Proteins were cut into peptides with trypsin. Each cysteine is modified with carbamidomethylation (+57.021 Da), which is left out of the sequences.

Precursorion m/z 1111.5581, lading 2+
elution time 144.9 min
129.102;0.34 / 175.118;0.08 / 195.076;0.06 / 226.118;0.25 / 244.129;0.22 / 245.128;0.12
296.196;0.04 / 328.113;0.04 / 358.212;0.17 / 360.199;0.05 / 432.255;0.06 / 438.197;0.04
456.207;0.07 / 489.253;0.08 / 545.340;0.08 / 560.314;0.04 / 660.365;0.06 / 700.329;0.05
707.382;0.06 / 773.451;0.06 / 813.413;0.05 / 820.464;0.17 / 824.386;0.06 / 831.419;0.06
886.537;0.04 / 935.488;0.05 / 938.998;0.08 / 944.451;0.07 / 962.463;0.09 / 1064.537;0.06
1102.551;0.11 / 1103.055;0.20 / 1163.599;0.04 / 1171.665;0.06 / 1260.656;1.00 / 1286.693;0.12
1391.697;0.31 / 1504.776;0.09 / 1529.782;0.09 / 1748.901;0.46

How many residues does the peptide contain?
Length: 19 residues.

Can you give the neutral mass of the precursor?
Mass (neutral) 2221.102 Da, computed as (m/z − 1.00728) × 2.

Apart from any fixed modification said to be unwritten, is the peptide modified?
Modifications to report: none.

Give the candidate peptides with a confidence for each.
ETDKPFLMPVEDIFSIQGR, 0.99

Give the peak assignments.
y1+ 175.118, internal-DK 244.129, internal-PF 245.128, b3-H2O+ 328.113, internal-PFL 358.212, y3+ 360.199, b4-H2O+ 456.207, internal-PFLM 489.253, y5+ 560.314, b6-H2O+ 700.329, y6+ 707.382, b7-H2O+ 813.413, y7+ 820.464, b7+ 831.419, y8+ 935.488, y16++ 938.998, b8-H2O+ 944.451, b8+ 962.463, y9+ 1064.537, prec-H2O++ 1102.551, prec-NH3++ 1103.055, y10+ 1163.599, y11+ 1260.656, y12+ 1391.697, y13+ 1504.776, y15+ 1748.901

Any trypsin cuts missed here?
It has none.

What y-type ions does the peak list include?
y1, y3, y5, y6, y7, y8, y9, y10, y11, y12, y13, y15 and y16.

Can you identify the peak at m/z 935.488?
m/z 935.488 represents y8+, namely the last 8 residues (DIFSIQGR), charge 1+.